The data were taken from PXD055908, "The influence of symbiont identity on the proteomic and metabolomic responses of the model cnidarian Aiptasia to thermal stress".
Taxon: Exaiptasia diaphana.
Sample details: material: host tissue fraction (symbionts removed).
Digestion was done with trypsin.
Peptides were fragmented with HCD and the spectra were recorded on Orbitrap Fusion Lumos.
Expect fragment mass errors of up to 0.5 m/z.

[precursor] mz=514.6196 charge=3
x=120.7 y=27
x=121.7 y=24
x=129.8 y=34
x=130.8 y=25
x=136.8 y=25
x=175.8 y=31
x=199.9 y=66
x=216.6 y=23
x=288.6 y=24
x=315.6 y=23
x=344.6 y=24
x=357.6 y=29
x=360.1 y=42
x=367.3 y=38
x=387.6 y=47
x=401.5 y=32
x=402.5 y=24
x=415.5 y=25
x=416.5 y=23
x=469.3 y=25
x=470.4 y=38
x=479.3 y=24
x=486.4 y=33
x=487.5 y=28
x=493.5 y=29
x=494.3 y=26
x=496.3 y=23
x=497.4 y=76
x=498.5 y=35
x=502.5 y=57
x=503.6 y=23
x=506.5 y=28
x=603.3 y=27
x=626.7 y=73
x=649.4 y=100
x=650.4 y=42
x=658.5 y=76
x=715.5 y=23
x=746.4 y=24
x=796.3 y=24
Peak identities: y3 = 387.6, b4 = 470.4, y4 = 502.5, y4 M+1 = 503.6, y5 = 649.4, y5 M+1 = 650.4, y10^2 = 658.5, b6 = 746.4
Likeliest peptide: LLKDLYM(ox)FDVLR
Match probability: 99%
Precursor mass error: +3.0 ppm; Intensity explained: 29%; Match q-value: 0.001; From protein: Asparagine synthetase [glutamine-hydrolyzing] (A0A913Y1E9); Residues: 391-402; Measured neutral mass: 1540.837 Da